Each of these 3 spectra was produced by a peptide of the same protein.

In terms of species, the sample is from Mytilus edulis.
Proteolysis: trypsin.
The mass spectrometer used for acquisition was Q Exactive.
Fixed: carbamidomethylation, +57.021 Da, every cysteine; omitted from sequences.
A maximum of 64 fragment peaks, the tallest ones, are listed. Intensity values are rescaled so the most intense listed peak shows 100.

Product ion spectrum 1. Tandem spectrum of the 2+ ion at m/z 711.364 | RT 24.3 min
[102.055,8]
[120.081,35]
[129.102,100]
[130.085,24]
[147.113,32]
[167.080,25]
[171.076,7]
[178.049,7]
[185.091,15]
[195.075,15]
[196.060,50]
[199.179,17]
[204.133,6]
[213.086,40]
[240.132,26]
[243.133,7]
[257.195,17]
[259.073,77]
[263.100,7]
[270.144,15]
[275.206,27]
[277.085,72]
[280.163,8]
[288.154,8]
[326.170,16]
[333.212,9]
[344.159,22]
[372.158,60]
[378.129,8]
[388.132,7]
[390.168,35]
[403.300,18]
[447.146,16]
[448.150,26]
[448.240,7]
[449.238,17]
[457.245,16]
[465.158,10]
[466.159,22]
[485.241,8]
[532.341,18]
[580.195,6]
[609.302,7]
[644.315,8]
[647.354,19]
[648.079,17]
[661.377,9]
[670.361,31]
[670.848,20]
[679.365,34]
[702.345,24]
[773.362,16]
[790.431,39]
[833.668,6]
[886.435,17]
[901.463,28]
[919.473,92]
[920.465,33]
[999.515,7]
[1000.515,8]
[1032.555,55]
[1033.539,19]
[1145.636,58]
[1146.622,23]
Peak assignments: 147.113 y1, 275.206 y2, 403.300 y3, 532.341 y4, 661.377 y5, 790.431 y6, 919.473 y7, 1032.555 y8, 1145.636 y9, 277.085 b2, 390.168 b3, 129.102 y1-H2O, 130.085 y1-NH3, 257.195 y2-H2O, 901.463 y7-H2O, 213.086 b2-CH4SO, 259.073 b2-H2O, 326.170 b3-CH4SO, 372.158 b3-H2O, 485.241 b4-H2O, 102.055 a1, 679.365 precursor-CH4SO++, 702.345 precursor-H2O++, 243.133 internal IE, 388.132 internal EEE
Best candidate: EM(ox)LIEEEEKKK (confidence 0.99)

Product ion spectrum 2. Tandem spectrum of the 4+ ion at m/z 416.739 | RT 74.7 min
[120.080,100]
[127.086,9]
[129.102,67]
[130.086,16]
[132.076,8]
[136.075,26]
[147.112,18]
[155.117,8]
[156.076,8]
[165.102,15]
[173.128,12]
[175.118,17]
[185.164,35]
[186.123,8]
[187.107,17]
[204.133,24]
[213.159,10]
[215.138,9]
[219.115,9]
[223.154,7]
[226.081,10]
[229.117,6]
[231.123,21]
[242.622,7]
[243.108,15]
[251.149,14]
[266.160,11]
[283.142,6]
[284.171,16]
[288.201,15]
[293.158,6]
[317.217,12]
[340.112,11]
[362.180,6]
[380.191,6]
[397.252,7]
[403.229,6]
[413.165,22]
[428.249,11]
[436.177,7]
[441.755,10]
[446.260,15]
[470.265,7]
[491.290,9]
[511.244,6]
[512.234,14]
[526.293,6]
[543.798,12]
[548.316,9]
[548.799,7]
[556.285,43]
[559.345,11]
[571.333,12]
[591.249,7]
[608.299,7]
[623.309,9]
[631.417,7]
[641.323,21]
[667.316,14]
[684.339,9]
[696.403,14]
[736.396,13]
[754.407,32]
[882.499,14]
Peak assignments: 147.112 y1, 284.171 y2, 397.252 y3, 526.293 y4, 641.323 y5, 754.407 y6, 882.499 y7, 441.755 y7++, 491.290 y8++, 548.799 y9++, 213.159 b2, 129.102 y1-H2O, 130.086 y1-NH3, 266.160 y2-H2O, 623.309 y5-H2O, 736.396 y6-H2O, 185.164 a2, 362.180 internal ELH-H2O, 380.191 internal ELH
Best candidate: LVNQLDVKLDELHK (confidence 0.99)

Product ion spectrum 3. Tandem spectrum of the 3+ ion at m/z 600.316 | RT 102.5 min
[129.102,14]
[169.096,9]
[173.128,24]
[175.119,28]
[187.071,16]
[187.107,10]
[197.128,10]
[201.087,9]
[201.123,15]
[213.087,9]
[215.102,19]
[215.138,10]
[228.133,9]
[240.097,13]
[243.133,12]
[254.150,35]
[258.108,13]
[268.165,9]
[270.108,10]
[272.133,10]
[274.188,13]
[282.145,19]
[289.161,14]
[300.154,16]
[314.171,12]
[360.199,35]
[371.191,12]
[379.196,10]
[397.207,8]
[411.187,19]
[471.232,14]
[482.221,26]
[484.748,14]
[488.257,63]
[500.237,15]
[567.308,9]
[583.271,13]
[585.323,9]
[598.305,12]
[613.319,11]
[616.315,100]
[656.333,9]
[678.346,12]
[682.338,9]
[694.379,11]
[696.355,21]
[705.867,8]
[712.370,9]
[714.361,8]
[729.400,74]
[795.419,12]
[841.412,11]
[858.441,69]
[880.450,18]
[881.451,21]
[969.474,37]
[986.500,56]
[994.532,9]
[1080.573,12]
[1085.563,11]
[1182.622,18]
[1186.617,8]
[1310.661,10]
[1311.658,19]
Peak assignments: 175.119 y1, 289.161 y2, 360.199 y3, 488.257 y4, 616.315 y5, 729.400 y6, 858.441 y7, 986.500 y8, 1085.563 y9, 1186.617 y10, 187.071 b2, 300.154 b3, 500.237 b5, 613.319 b6, 714.361 b7, 272.133 y2-NH3, 471.232 y4-NH3, 712.370 y6-NH3, 841.412 y7-NH3, 969.474 y8-NH3, 484.748 y8-H2O++, 282.145 b3-H2O, 411.187 b4-H2O, 482.221 b5-H2O, 696.355 b7-H2O, 795.419 b8-H2O, 585.323 a6, 173.128 internal TV-CO, 197.128 internal LT-H2O, 201.087 internal EA, 201.123 internal TV, 215.138 internal LT, 228.133 internal VQ, 240.097 internal QE-H2O, 243.133 internal IE, 258.108 internal QE, 314.171 internal IEA, 371.191 internal QEL
Best candidate: EGIEALTVQELQQANR (confidence 0.99)

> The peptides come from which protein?
Mitochondrial proton/calcium exchanger protein (MEDL_37658, A0A8S3T1Q3).

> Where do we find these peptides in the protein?
EGIEALTVQELQQANR (329-344), LVNQLDVKLDELHK (579-592), EMLIEEEEKKK (704-714).

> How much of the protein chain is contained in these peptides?
6%, that is 41 of 744 residues.